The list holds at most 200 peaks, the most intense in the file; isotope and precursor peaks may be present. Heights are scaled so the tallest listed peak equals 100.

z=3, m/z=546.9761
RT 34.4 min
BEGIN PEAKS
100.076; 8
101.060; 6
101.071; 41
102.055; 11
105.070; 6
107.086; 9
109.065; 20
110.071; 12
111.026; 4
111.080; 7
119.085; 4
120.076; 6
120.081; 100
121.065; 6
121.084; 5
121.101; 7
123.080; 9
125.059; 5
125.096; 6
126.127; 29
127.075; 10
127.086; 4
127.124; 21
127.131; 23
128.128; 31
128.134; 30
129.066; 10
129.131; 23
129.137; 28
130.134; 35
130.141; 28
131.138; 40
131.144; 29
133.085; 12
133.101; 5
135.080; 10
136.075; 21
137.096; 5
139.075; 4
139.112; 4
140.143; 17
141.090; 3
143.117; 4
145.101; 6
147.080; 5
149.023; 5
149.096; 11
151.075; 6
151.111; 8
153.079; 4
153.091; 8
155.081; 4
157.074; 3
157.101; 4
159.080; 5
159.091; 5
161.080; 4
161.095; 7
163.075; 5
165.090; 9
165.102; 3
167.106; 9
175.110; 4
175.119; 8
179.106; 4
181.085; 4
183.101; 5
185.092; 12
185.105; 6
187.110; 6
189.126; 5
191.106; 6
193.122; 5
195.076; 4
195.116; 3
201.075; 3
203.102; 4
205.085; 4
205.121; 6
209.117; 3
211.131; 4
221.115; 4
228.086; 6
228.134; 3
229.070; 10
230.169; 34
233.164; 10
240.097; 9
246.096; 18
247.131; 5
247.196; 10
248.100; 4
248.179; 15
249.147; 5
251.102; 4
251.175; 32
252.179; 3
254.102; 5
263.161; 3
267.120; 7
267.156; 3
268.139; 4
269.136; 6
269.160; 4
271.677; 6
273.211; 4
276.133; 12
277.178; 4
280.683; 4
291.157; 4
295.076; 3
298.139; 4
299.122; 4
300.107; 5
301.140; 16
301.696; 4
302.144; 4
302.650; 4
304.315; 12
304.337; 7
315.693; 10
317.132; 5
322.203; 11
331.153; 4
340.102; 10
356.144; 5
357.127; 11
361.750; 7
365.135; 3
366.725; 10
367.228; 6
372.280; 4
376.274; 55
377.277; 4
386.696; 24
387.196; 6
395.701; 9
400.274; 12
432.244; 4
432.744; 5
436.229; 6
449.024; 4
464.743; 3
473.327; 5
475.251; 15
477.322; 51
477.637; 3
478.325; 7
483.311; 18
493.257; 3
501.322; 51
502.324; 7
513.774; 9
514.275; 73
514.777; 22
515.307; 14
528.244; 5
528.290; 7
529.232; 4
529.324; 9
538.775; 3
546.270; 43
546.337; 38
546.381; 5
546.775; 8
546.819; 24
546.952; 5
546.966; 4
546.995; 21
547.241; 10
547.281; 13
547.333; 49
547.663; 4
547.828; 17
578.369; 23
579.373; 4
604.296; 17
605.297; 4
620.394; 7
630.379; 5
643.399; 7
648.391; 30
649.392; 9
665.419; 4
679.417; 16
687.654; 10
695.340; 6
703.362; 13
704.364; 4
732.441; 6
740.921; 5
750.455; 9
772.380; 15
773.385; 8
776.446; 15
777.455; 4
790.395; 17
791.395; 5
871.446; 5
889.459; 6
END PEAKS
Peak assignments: 102.055 is immonium E | 126.127 is tag reporter | 127.124 is tag reporter | 127.131 is tag reporter | 128.128 is tag reporter | 128.134 is tag reporter | 129.131 is tag reporter | 129.137 is tag reporter | 130.134 is tag reporter | 130.141 is tag reporter | 131.138 is tag reporter | 131.144 is tag reporter | 230.169 is intact tag | 280.683 is y3-H2O^2 | 366.725 is y5-H2O^2 | 367.228 is y5-H2O^2+i | 376.274 is y1 | 377.277 is y1+i | 475.251 is b2 | 477.322 is y2 | 478.325 is y2+i | 578.369 is y3 | 579.373 is y3+i | 604.296 is b3 | 605.297 is b3+i | 679.417 is y4 | 703.362 is b4 | 704.364 is b4+i | 732.441 is y5-H2O | 750.455 is y5 | 772.380 is b5-H2O | 773.385 is b5-H2O+i | 790.395 is b5 | 791.395 is b5+i | 871.446 is b6-H2O | 889.459 is b6
Top candidate: [TMT6plex]-NMEVSVATTTK[TMT6plex] (99%)
PTMs: a TMT 6/10/11-plex tag on the N-terminus and a TMT 6/10/11-plex tag on K11; Molecular formula: C64[13C]8H125N15[15N]2O23S; Theoretical neutral mass: 1637.9064 Da; Precursor mass error: +0.0 ppm; Explained intensity: 30%; Cleavages seen: 9 of 10; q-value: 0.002; Organism: Homo sapiens; Residues whose order the peaks leave open: N1-M2

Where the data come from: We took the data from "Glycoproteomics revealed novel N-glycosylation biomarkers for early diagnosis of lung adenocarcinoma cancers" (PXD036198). The analysed material came from Homo sapiens. Conditions of this sample: material: blood plasma; extract: HILIC-enriched N-glycopeptides, deglycosylated with PNGase F; mixed groups: stage I lung adenocarcinoma and healthy controls. Protease: trypsin. Setup: Q Exactive HF, HCD.